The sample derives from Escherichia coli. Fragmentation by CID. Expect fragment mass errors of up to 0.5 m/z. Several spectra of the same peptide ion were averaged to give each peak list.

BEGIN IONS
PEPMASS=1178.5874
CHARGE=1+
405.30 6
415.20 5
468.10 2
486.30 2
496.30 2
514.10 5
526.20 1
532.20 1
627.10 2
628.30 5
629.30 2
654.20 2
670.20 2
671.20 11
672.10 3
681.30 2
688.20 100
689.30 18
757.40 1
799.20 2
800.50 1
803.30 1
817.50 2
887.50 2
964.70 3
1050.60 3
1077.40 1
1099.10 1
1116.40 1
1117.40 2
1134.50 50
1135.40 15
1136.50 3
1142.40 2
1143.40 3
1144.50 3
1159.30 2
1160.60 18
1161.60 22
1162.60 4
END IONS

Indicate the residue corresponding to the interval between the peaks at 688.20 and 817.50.
Between the peaks lies a gap of 129.30, matching glutamate (E), for which the residue mass is 129.04.

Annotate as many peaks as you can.
688.20 is y6, 1161.60 is prec-NH3, 689.30 is y6 iso1, 1160.60 is prec-H2O, 817.50 is y7

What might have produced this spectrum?
TLFEPGEMVR - 0.99

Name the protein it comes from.
Transcription termination/antitermination protein NusG (nusG, P0AFG0), residues 126 to 135.

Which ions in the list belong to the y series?
y6 and y7.